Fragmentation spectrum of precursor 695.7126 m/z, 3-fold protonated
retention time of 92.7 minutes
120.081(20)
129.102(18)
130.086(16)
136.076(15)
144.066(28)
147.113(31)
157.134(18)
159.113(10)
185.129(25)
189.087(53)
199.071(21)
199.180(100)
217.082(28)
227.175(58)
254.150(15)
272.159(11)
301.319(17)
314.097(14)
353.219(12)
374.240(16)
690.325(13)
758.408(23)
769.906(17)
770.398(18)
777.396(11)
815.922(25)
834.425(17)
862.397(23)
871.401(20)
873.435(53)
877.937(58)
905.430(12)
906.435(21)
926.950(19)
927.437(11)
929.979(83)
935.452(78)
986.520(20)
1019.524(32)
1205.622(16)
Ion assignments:
129.102,y(1)-H2O+
130.086,y(1)-NH3+
147.113,y(1)+
199.180,a(2)+
227.175,b(2)+
374.240,y(3)+
758.408,y(14)++
815.922,y(15)++
873.435,y(16)++
929.979,y(17)++
986.520,y(18)++
Peptide: ILLDDTQSEAARVLADNLK
ID confidence: 0.90
Chemical formula: C89H153N25O32 | Calculated monoisotopic mass: 2084.1113 Da | Precursor error: +2.2 ppm | From protein: Golgb1 protein (Golgb1, B2RWW2) | Residues: 2070-2088 | Residues whose order the peaks leave open: T6-D16, N17-L18

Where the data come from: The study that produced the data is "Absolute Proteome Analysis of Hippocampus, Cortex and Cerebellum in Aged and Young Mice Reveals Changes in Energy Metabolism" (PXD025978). The sample was taken from Mus musculus. Experimental condition: strain: C57BL/10J; extract: SDS lysate, MED FASP LysC and trypsin digest. The protease used was trypsin. Acquisition details: instrument Q Exactive HF, fragmentation HCD.